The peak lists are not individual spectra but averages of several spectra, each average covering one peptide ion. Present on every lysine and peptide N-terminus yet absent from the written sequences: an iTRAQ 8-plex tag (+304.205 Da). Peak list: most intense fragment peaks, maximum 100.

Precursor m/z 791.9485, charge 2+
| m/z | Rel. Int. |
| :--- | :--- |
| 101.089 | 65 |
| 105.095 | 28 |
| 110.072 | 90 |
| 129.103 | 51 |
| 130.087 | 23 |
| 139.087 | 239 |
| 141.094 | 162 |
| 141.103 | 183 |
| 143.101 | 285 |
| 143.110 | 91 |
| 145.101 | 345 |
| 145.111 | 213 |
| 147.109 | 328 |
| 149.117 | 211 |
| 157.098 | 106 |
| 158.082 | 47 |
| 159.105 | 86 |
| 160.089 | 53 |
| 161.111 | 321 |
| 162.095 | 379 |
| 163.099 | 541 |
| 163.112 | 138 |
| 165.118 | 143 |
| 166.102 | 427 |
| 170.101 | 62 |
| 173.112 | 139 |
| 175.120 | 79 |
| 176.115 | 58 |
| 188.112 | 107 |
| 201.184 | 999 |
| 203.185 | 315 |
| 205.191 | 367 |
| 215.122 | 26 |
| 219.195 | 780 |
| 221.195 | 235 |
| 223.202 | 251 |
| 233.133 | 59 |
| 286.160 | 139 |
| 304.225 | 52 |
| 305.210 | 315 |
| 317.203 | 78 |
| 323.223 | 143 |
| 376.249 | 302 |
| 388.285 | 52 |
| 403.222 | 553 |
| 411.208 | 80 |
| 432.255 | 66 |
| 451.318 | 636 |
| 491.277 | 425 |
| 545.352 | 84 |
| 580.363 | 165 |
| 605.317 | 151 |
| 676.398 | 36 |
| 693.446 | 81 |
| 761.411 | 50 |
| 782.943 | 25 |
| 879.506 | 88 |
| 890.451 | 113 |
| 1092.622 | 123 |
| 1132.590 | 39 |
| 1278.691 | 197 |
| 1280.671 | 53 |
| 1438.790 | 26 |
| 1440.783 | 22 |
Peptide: AN[Deamidated]NVGELEK, probability 0.99
PTMs: deamidation on N2
Explained intensity: 21%
Source protein: Uncharacterized protein YibN (yibN, P0AG27)
Order taken from the database: none
What each peak is: 451.318: y1+, 491.277: b2+, 305.210: tag ion, 376.249: b1+, 580.363: y2+, 605.317: b3+, 1092.622: y7+, 890.451: b6+, 879.506: y5+, 693.446: y3+, 761.411: b5+, 1132.590: b8+, 782.943: prec-H2O++

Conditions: In terms of species, the sample is from Escherichia coli. Dissociation method: HCD.